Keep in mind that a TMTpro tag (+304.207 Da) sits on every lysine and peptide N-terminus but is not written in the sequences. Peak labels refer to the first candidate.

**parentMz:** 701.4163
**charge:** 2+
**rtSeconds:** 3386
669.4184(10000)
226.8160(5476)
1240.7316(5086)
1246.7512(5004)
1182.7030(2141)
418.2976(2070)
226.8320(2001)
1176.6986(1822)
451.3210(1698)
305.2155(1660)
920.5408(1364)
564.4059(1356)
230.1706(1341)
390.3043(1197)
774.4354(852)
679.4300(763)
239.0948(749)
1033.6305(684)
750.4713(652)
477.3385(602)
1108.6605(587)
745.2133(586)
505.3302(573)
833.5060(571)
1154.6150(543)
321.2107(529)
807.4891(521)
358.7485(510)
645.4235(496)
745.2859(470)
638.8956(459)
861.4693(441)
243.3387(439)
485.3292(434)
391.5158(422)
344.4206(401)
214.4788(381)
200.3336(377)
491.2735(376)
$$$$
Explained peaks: 451.32 -> y1; 564.41 -> y2; 679.43 -> y3; 750.47 -> y4; 418.30 -> b1; 505.33 -> b2; 833.51 -> y5-CH4SO; 920.54 -> y6-CH4SO; 774.44 -> b5-CH4SO; 390.30 -> a1; 477.34 -> a2; 669.42 -> p-CH4SO^2; 305.22 -> intact tag
Best candidate: ISM[+15.9949]ADLK
Posterior probability: 99%
Alternative assignments: none close
Modifications: oxidation on M3; Calculated monoisotopic mass: 1400.8194 Da; Intensity explained: 42%; Bond coverage: 6 of 6; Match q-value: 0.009; From protein: Phenylalanine--tRNA ligase alpha subunit (pheS, Q6MMJ2); Protein's organism: Bdellovibrio bacteriovorus; Precursor neutral mass: 1400.818 Da; Order not shown by the fragments: none

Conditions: The sample comes from Bdellovibrio bacteriovorus HD100. Sample details: strain: HD100 and K-12 MG1655; material: cell pellet; genotype: wild type; medium: Ca/HEPES buffer. Protein cleavage by trypsin. Run on Orbitrap Fusion Lumos.